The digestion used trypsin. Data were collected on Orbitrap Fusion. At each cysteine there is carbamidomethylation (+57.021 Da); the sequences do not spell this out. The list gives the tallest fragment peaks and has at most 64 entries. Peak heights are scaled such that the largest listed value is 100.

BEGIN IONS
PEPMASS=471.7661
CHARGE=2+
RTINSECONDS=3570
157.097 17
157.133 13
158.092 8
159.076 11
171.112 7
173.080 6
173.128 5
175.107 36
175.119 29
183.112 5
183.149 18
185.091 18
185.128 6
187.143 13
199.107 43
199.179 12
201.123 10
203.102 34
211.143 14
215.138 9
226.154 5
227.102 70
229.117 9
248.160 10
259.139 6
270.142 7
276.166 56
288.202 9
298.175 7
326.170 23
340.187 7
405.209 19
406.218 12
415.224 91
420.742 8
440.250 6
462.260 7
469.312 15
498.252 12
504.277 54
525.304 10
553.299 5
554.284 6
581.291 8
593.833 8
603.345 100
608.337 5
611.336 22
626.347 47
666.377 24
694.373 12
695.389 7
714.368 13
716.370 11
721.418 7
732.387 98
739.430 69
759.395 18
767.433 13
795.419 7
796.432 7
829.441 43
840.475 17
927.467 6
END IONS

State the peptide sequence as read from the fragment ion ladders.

Since the precursor at m/z 471.7661 has charge 2+, its neutral mass is 941.518 Da.

Series: y; read from: C-terminus; start: water plus a proton (19.018):
y1 175.119: +156.101 = R
y2 276.166: +101.047 = T
y3 405.209: +129.043 = E
y4 504.277: +99.068 = V
y5 603.345: +99.068 = V
y6 732.387: +129.042 = E
y7 829.441: +97.054 = P
Remainder from the last y ion to MH+: 113.08 = L/I

Starting from a proton (1.007), the b series reads from the N-terminus:
b2 211.143: +210.136 = a gap (could be L/I + P, in either order)
b3 340.187: +129.044 = E

The peptide in the match is LPEVVETR, at 941.518 Da by calculation. Telling L from I takes more than these masses.

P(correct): 99%
Peak annotations: 158.092 y1-NH3; 175.119 y1; 183.149 a2; 199.107 internal PE-CO; 201.123 internal EV-CO; 211.143 b2; 227.102 internal PE; 229.117 internal EV; 259.139 y2-NH3; 276.166 y2; 326.170 internal PEV; 340.187 b3; 405.209 y3; 406.218 y7-H2O++; 415.224 y7++; 504.277 y4; 554.284 internal PEVVE; 603.345 y5; 732.387 y6; 829.441 y7